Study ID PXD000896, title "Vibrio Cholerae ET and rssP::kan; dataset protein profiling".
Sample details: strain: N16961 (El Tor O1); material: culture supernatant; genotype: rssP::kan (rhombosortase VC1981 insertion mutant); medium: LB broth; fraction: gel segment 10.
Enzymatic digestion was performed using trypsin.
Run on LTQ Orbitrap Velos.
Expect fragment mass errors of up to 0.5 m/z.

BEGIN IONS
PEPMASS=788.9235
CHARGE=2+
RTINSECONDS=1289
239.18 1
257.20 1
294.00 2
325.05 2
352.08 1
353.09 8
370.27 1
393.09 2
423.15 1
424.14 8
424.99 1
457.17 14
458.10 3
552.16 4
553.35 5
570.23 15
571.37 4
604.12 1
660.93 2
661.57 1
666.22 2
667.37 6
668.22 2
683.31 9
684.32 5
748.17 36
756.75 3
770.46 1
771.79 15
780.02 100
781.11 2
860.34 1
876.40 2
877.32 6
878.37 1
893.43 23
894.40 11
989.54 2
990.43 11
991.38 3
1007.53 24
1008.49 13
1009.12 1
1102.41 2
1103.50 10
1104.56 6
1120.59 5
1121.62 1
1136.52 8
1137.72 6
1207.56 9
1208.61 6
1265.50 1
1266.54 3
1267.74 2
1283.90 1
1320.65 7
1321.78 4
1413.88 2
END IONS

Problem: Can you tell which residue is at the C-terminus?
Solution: It is lysine (K).

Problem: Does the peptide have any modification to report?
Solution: Yes. The peptide carries the following: oxidation on M12.

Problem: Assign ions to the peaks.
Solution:
m/z 294.00: y2 +M[Oxidation]K
m/z 457.17: y3 +Y
m/z 683.31: y5 +LL
m/z 893.43: y7 +PI
m/z 1136.52: y9 +EN
m/z 1207.56: y10 +A
m/z 1320.65: y11 +I
m/z 660.93: y11(2+)
m/z 684.32: b6
m/z 1120.59: b10
m/z 353.09: b3-NH3
m/z 423.15: b4-H2O
m/z 424.14: b4-NH3
m/z 667.37: b6-NH3
m/z 877.32: b8-NH3
m/z 1103.50: b10-NH3
m/z 1266.54: b11-NH3
m/z 570.23: b5 or y4
m/z 990.43: b9-NH3 or y8-NH3
m/z 1007.53: y8 or b9
m/z 780.02: precursor-H2O(2+)
m/z 424.99: b4-NH3 isotope
m/z 458.10: y3 isotope
m/z 668.22: b6-NH3 isotope
m/z 878.37: b8-NH3 isotope
m/z 1104.56: b10-NH3 isotope
m/z 1121.62: b10 isotope
m/z 1208.61: y10 isotope
m/z 1267.74: b11-NH3 isotope
m/z 1321.78: y11 isotope

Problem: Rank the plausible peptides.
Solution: QQIAENPILLYM[Oxidation]K - very strong, 99%

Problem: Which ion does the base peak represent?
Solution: The ion at m/z 780.02 is precursor-H2O(2+), corresponding to the whole peptide after loss of water.

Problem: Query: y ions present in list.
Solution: y2, y3, y5, y7, y9, y10 and y11.

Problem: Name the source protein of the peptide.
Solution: Glutaredoxin (FXF03_12455, A0ABD7SKE5), residues 9 to 21 (other genes whose proteins hold it: 2).

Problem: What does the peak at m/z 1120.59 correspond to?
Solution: The peak at m/z 1120.59 is b10: the first 10 residues (QQIAENPILL), charge 1+.